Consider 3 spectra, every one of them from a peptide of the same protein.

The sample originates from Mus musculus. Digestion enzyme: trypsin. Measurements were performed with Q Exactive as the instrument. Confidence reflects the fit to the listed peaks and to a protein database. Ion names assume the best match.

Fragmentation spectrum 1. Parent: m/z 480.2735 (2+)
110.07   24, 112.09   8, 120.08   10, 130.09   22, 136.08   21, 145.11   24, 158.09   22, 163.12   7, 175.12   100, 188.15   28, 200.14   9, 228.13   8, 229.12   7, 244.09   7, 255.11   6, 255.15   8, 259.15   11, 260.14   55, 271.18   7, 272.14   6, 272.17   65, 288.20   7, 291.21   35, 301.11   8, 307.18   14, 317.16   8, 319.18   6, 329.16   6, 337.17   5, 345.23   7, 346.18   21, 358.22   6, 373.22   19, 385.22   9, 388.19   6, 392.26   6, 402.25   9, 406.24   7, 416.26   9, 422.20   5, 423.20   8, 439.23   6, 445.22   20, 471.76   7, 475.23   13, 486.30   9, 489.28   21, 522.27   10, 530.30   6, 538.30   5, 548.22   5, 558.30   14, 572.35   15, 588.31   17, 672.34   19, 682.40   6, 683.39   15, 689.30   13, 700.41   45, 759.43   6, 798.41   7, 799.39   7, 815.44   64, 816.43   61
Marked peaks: y1 175.12, y2 288.20, y3 402.25, y5 572.35, y6 700.41, b1 260.14, b2 388.19, b3 445.22, b4 558.30, b5 672.34, y1-NH3 158.09, y2-NH3 271.18, y3-NH3 385.22, y6-NH3 683.39, a4 530.30, p-NH3^2 471.76, imm R-NH3 112.09, cleaved tag 145.11
Ranked matches:
1. [iTRAQ4plex]-DQGINIR (near certain)

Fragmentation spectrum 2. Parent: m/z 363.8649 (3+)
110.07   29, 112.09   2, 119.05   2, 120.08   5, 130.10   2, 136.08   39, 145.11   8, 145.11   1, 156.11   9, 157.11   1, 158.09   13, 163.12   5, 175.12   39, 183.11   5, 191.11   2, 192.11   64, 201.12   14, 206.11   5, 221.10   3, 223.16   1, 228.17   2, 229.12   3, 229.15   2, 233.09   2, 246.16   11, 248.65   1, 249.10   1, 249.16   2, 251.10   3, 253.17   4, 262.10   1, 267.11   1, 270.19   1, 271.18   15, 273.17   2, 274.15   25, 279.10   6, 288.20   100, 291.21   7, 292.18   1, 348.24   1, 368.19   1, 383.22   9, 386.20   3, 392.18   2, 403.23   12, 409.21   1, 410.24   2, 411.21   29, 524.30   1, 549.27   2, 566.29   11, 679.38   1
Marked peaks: y1 175.12, y2 288.20, y3 403.23, y4 566.29, y5 679.38, b1 274.15, b2 411.21, b2^2 206.11, b3 524.30, y1-H2O 157.11, y1-NH3 158.09, y2-H2O 270.19, y2-NH3 271.18, y3-NH3 386.20, y4-NH3 549.27, a1 246.16, a2 383.22, int. DL-CO 201.12, int. DL 229.12, int. YD-CO 251.10, int. YD 279.10, int. IYD 392.18, imm H 110.07, imm R-NH3 112.09, imm Y 136.08, cleaved tag 145.11
Ranked matches:
1. [iTRAQ4plex]-EHIYDLR (near certain)

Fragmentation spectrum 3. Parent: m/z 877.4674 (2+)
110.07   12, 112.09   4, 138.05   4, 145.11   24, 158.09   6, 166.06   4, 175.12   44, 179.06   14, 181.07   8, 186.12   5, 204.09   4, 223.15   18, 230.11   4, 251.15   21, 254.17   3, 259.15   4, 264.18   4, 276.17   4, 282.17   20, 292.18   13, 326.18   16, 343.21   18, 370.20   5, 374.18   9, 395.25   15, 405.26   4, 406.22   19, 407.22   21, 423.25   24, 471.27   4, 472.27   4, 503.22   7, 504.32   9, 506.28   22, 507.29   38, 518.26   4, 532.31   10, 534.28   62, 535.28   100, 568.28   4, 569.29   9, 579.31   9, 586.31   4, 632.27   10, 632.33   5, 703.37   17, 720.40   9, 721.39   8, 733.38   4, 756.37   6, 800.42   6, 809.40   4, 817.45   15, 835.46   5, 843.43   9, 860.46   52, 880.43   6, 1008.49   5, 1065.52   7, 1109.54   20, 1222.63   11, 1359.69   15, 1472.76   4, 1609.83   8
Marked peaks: y1 175.12, y2 276.17, y5 579.31, y7 809.40, y8 880.43, y9 1008.49, y10 1109.54, y11 1222.63, y12 1359.69, y13 1472.76, b1 282.17, b2 395.25, b3 532.31, y1-NH3 158.09, a1 254.17, a3 504.32, imm H 110.07, imm R-NH3 112.09, cleaved tag 145.11
Ranked matches:
1. [iTRAQ4plex]-HIHITQATETTTTR (near certain)

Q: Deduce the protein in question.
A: Clathrin interactor 1 (Clint1, Q99KN9).

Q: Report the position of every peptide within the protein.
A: EHIYDLR (111-117), DQGINIR (131-137), HIHITQATETTTTR (269-282).

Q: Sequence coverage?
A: Covered: 28 of 631 residues = 4%.